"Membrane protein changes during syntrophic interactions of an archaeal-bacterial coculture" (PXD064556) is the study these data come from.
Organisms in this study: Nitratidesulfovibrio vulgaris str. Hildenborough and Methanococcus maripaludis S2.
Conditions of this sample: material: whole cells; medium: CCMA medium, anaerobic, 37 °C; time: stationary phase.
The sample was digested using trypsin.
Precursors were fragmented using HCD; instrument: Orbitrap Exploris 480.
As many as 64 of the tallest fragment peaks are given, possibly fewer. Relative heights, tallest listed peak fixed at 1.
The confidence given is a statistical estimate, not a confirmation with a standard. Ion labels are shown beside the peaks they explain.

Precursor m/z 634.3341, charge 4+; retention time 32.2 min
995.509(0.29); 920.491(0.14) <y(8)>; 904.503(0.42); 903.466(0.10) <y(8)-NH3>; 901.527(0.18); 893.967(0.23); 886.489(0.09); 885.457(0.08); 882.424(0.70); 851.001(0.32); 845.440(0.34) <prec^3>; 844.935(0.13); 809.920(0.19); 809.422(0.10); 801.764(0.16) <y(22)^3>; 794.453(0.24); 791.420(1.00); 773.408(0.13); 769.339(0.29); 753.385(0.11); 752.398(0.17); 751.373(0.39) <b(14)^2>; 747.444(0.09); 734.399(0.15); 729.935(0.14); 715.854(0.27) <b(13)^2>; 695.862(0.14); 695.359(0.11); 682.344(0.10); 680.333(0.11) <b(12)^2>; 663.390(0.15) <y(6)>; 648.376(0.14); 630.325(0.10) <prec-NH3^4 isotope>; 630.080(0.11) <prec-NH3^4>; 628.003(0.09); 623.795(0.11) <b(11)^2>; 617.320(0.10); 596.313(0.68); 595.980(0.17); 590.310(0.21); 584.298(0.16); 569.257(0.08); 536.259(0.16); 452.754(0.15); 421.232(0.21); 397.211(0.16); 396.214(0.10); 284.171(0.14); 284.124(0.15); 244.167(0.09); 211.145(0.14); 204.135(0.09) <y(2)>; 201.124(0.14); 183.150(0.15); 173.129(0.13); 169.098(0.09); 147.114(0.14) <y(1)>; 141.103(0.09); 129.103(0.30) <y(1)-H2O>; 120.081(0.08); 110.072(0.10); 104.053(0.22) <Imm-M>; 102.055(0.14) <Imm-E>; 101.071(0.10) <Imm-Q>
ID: MDDGKAERTELLAALQETKVMGK - probable, 90%
PTMs: none; Theoretical neutral mass: 2533.2880 Da; Error: +7.6 ppm; Intensity explained: 25%; Cleavages seen: 9 of 22; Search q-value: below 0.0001; Protein's organism: Nitratidesulfovibrio vulgaris; Observed mass: 2533.307 Da; Order taken from the database: D2-L11, Q16-E17, T18-M21